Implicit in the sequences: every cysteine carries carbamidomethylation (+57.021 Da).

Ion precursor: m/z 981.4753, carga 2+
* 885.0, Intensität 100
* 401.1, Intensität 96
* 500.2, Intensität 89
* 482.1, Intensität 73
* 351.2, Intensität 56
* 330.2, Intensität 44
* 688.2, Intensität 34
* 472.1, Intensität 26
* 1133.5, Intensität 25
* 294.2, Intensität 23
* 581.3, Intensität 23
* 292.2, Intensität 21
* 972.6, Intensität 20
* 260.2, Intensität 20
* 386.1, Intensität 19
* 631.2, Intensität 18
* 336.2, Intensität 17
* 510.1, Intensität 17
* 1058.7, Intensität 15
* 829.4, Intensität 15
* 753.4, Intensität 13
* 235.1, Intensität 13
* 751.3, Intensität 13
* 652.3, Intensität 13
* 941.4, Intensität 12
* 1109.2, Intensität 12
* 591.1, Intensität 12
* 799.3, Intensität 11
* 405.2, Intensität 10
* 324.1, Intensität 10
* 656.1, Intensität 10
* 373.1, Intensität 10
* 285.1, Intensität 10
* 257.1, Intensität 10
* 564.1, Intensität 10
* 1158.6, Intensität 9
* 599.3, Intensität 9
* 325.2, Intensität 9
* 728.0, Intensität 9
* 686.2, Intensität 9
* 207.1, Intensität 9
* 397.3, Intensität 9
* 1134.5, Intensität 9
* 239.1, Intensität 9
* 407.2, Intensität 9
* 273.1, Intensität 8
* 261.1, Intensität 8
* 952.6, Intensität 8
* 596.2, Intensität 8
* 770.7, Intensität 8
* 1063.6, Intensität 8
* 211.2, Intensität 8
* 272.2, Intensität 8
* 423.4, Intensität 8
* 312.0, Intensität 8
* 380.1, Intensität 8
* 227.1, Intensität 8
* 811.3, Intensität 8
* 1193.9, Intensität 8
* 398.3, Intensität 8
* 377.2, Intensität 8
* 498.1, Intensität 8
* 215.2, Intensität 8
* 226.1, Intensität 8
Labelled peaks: 207.1 [a2]; 235.1 [b2]; 260.2 [y2]; 292.2 [b3]; 377.2 [a4]; 405.2 [b4]; 811.3 [b7-H2O]; 829.4 [b7]; 972.6 [parent-H2O^2]; 1133.5 [y9]; 1134.5 [y9 iso1]
Peptide matches:
1. SFGLWHTPESYFSYLK - very likely
Mods: none
Formula: C96H128N20O25
Monoisotopic mass: 1960.9359 Da
Protein: tRNA(Met) cytidine acetate ligase (tmcAL, O34513)
Protein positions: 240-255
Neutral mass: 1960.936 Da

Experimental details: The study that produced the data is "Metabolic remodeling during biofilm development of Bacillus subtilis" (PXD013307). In terms of species, the sample is from Bacillus subtilis subsp. subtilis NCIB 3610 = ATCC 6051 = DSM 10. Experimental condition: strain: NCIB 3610; material: pellicle biofilm cells; time: 28 h. The peptides result from digestion with trypsin. Fragmentation = HCD. Fragment m/z values are accurate only to about 0.5.